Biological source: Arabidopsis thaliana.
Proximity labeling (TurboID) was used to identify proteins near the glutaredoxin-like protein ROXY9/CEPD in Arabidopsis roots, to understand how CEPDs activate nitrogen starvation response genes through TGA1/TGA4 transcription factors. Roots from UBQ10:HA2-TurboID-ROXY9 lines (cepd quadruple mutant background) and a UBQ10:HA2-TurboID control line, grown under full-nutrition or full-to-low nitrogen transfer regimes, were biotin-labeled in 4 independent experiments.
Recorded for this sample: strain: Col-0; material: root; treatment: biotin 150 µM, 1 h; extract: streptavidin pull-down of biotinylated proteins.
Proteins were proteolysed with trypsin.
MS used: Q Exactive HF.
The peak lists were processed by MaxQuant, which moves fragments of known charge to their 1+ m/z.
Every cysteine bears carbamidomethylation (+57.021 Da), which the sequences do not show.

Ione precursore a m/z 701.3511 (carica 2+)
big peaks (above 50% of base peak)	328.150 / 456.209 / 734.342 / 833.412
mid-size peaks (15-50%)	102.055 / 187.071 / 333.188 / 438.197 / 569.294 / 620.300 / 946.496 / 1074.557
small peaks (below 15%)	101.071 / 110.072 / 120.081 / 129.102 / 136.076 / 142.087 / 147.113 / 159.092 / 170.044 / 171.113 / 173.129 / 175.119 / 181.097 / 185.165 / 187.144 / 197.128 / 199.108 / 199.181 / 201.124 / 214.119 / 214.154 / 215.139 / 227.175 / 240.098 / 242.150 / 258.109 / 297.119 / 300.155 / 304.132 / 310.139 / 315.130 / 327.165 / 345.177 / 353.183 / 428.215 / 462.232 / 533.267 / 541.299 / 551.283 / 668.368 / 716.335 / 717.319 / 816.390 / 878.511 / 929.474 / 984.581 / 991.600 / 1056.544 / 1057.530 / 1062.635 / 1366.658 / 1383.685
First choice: [Formyl]-LGEQLVNSAEGTR 85%; alternatively none of these 15%
Mods: formylation on the N-terminus; Molecular formula: C57H96N18O23; Calculated monoisotopic mass: 1400.6896 Da; Precursor error: -1.4 ppm; Explained intensity: 87%; Precursor neutral mass: 1400.688 Da
Fragment annotation: imm(Q) at 101.071, imm(E) at 102.055, b1 at 142.087, a2 at 171.113, y1 at 175.119, b2-H2O at 181.097, internal GE at 187.071, b2 at 199.108, internal VN at 214.119, internal QL-CO at 214.154, internal EQ-H2O at 240.098, internal QL at 242.150, internal EQ at 258.109, internal GEQ-H2O at 297.119, a3 at 300.155, b3-H2O at 310.139, internal GEQ at 315.130, b3 at 328.150, y3 at 333.188, a4 at 428.215, b4-H2O at 438.197, b4 at 456.209, y4 at 462.232, y5 at 533.267, a5 at 541.299, b5-H2O at 551.283, b5 at 569.294, y6 at 620.300, b6 at 668.368, y7-H2O at 716.335, y7-NH3 at 717.319, y7 at 734.342, y8-NH3 at 816.390, y8 at 833.412, y9-NH3 at 929.474, y9 at 946.496, y10-H2O at 1056.544, y10-NH3 at 1057.530, y10 at 1074.557